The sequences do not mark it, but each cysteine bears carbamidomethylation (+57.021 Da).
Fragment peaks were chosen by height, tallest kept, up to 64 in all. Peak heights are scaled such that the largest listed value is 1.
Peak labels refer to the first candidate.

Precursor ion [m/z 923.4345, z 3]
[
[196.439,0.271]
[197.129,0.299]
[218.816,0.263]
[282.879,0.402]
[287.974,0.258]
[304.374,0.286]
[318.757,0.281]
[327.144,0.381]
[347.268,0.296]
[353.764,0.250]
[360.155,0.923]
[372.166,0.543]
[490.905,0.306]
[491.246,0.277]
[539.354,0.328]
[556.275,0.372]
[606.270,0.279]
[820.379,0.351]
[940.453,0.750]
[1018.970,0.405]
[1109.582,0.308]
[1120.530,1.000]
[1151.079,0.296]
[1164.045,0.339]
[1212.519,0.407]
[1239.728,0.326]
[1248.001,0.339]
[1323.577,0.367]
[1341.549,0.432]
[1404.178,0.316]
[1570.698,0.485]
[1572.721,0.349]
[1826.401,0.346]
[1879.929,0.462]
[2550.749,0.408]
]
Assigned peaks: internal PFD = 360.155 | y16++ = 940.453 | b3 = 372.166 | y13 = 1570.698 | y16 = 1879.929 | y11 = 1341.549 | y10 = 1212.519 | internal PFDPV = 556.275 | internal PVLTK = 539.354 | y5 = 606.270 | y4 = 491.246
Possible identities:
1. GQWASPFDPVLTKEDMFNVDENTK: 90%
Modified residues: none; Molecular formula: C123H182N30O41S; Monoisotopic mass: 2767.2799 Da; Intensity explained: 38%; Bonds covered: 7 of 23; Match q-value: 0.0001; Protein: Thyroxine-binding globulin (LOC115581111, A0A671VZP5); Species: Sparus aurata; Precursor neutral mass: 2767.282 Da; Order taken from the database: G1-W3, A4-D8, P9-L11, T12-K13, D15-V19, E21-K24

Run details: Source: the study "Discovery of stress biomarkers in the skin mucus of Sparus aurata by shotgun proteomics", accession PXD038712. Species: Sparus aurata. Experimental condition: material: skin mucus; treatment: hypoxia. Protein cleavage by trypsin. Instrument = Q Exactive.